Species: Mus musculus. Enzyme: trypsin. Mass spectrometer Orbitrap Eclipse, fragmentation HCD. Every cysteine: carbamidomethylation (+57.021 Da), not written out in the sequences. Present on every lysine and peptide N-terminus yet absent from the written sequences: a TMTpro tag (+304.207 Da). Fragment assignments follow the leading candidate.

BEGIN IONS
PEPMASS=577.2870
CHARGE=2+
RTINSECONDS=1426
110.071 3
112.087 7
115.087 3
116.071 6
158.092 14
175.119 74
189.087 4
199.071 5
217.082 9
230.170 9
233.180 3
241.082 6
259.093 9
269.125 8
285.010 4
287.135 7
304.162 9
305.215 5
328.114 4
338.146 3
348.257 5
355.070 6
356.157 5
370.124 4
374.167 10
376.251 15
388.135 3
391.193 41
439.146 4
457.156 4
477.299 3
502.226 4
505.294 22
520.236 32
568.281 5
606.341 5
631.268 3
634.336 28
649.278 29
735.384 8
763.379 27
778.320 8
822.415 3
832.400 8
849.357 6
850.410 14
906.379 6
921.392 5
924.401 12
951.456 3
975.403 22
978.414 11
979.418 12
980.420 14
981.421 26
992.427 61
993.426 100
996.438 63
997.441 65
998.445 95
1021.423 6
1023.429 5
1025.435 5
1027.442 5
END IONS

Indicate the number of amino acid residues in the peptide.
The peptide has 7 residues.

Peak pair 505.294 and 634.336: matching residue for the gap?
For a gap of 129.042, the match is glutamate (E), with residue mass 129.043.

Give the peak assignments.
- y1 +R, 175.119
- y2 +E, 304.162
- y3 +S, 391.193
- y4 +E, 520.236
- y5 +E, 649.278
- y6 +E, 778.320
- b1 +A, 376.251
- b2 +E, 505.294
- b3 +E, 634.336
- b4 +E, 763.379
- b5 +S, 850.410
- y1-17, 158.092
- y2-17, 287.135
- y3-17, 374.167
- y4-18, 502.226
- y5-18, 631.268
- b5-18, 832.400
- a1, 348.257
- a2, 477.299
- a3, 606.341
- a4, 735.384
- a5, 822.415
- precursor-18^2, 568.281
- int EEE-18, 370.124
- int EEE, 388.135
- immonium R-17, 112.087
- tag ion, 305.215

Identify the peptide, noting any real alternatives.
AEEESER
Conf.: high, 99%

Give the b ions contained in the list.
b1, b2, b3, b4 and b5.

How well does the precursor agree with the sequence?
Error in ppm: +1.0 (calculated m/z 577.2864).

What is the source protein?
Asparagine synthetase [glutamine-hydrolyzing] (Asns, Q61024), residues 386 to 392.

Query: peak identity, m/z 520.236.
The ion y4 gives the peak at m/z 520.236; it corresponds to the last 4 residues (ESER), charge 1+.